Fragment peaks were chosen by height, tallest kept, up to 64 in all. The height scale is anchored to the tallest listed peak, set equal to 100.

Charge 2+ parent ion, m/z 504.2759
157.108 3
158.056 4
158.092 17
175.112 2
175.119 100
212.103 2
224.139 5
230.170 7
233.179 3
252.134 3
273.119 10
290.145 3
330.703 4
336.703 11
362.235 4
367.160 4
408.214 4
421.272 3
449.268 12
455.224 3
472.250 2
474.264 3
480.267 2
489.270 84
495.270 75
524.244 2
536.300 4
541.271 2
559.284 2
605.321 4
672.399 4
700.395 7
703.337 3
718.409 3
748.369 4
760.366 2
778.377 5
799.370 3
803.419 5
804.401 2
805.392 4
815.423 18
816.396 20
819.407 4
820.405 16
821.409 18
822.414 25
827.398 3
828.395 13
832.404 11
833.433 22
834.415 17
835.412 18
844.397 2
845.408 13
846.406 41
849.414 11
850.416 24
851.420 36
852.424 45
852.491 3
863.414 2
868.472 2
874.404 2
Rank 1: [+304.2071]-GSSS[-18.0106]LDR
Estimated probability: 85%
Chemical formula: C35[13C]7H71N11[15N]2O15 | Theoretical neutral mass: 1006.5368 Da | Precursor mass error: +0.4 ppm | Share of listed intensity explained: 37% | Backbone bonds with an ion: 6 of 6 | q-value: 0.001 | Protein match: Dual E2 ubiquitin-conjugating enzyme/E3 ubiquitin-protein ligase BIRC6 (BIRC6, Q9NR09) | Precursor neutral mass: 1006.537 Da | Stretches of unproven order: none
Peak annotations:
m/z 175.119: y1
m/z 290.145: y2
m/z 472.250: y4
m/z 559.284: y5
m/z 362.235: b1
m/z 449.268: b2
m/z 536.300: b3
m/z 605.321: b4
m/z 718.409: b5
m/z 833.433: b6
m/z 157.108: y1-H2O
m/z 158.092: y1-NH3
m/z 273.119: y2-NH3
m/z 455.224: y4-NH3
m/z 541.271: y5-H2O
m/z 700.395: b5-H2O
m/z 815.423: b6-H2O
m/z 421.272: a2
m/z 495.270: p-H2O++

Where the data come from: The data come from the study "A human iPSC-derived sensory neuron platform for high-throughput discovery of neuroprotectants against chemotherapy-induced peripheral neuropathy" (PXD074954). Sample source (organism): Homo sapiens. Sample details: run type: fraction series; extract: Fe-NTA phosphopeptide enrichment; fraction: 7. Proteolysis was carried out with trypsin. Data were collected with HCD fragmentation on Orbitrap Ascend.